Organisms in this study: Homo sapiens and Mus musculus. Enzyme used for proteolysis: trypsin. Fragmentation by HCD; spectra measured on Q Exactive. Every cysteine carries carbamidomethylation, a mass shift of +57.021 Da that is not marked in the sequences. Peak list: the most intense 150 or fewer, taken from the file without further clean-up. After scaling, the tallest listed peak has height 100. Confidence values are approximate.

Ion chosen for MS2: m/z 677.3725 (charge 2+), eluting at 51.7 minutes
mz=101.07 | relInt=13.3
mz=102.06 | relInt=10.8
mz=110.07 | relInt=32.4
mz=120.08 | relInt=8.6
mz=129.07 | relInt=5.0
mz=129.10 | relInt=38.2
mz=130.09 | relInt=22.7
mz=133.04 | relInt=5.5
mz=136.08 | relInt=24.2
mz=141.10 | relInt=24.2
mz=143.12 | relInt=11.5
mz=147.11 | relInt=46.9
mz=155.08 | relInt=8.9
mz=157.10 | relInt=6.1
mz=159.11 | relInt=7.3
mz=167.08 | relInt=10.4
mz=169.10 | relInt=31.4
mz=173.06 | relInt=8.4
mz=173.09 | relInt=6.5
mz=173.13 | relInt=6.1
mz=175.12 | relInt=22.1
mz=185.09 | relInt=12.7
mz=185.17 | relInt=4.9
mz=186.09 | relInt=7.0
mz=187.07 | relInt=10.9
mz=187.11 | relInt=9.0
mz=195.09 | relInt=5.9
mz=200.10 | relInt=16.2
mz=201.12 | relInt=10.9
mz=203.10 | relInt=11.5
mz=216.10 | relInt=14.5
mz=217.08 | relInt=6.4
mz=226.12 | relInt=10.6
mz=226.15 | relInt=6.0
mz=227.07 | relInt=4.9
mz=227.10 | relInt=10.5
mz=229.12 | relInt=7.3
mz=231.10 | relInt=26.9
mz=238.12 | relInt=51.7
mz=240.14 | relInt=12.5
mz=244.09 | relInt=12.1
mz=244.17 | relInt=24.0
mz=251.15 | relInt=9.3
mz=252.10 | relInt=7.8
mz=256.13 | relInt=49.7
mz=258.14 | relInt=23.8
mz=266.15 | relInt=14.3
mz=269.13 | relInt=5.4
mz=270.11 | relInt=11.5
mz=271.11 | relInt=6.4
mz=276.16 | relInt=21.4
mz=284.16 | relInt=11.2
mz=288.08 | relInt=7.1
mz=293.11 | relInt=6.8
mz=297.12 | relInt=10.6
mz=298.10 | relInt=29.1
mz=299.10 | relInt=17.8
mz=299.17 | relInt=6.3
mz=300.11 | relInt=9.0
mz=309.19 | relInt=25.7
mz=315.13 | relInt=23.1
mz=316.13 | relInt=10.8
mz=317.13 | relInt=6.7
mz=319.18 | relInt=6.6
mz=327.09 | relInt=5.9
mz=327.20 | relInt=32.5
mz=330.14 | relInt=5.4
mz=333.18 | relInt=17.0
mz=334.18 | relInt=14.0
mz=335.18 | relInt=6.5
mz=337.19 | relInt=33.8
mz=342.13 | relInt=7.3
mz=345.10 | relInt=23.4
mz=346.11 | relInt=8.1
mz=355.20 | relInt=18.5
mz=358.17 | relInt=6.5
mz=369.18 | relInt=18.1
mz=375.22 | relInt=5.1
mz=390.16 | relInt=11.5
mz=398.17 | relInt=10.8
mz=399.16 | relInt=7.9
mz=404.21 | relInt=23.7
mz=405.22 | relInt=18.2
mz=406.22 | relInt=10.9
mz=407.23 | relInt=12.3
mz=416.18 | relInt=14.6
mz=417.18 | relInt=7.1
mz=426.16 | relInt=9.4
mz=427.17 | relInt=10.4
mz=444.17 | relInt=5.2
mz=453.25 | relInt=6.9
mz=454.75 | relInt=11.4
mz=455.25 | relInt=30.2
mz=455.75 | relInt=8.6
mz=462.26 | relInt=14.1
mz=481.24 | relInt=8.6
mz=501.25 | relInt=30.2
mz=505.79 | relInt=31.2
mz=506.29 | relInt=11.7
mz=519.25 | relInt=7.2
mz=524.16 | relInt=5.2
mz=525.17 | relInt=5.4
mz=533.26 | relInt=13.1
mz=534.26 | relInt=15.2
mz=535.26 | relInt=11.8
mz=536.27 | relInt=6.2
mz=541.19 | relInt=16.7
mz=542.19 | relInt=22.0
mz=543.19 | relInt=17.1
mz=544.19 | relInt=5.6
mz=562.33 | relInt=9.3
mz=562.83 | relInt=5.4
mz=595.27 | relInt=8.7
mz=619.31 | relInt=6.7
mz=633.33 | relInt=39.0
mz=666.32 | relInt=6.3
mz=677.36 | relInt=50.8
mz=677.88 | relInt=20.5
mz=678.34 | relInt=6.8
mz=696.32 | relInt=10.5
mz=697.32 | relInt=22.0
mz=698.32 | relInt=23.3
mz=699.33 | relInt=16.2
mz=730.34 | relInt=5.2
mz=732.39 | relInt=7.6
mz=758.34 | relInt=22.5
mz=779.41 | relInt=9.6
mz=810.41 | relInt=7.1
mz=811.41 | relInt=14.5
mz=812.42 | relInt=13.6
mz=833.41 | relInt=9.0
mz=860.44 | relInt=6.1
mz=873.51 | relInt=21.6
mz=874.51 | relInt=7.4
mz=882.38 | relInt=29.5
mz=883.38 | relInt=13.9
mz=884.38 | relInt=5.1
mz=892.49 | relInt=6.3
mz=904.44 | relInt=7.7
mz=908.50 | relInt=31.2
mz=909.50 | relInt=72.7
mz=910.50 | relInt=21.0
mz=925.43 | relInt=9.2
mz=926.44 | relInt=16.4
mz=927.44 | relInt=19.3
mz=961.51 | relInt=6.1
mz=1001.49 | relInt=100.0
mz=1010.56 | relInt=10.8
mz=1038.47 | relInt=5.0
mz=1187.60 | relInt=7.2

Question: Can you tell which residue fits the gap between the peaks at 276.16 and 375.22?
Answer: Observed difference: 99.06. Matching residue: valine (V). Residue mass: 99.07.

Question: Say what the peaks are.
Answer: 101.07 imm(Q); 102.06 imm(E); 110.07 imm(H); 129.10 y1-H2O; 130.09 y1-NH3; 147.11 y1; 203.10 a2; 231.10 b2; 258.14 y2-H2O; 276.16 y2; 375.22 y3; 453.25 a4; 462.26 y4; 481.24 b4; 505.79 y9(2+); 506.29 y9(2+) 13C; 562.33 y10(2+); 562.83 y10(2+) 13C; 666.32 b6; 779.41 b7; 873.51 y8; 874.51 y8 13C; 892.49 b8; 961.51 b9-H2O; 1010.56 y9

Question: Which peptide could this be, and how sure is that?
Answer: TELHGQLISVEK
Estimated probability: 99%
Probably mixed in: APSVPAAEPEYPK/2 at m/z 678.35, with 169.10 b2; 244.17 y2; 256.13 b3; 355.20 b4; 407.23 y3; 633.33 y5; 833.41 y7; 904.44 y8; 1001.49 y9; 1187.60 y11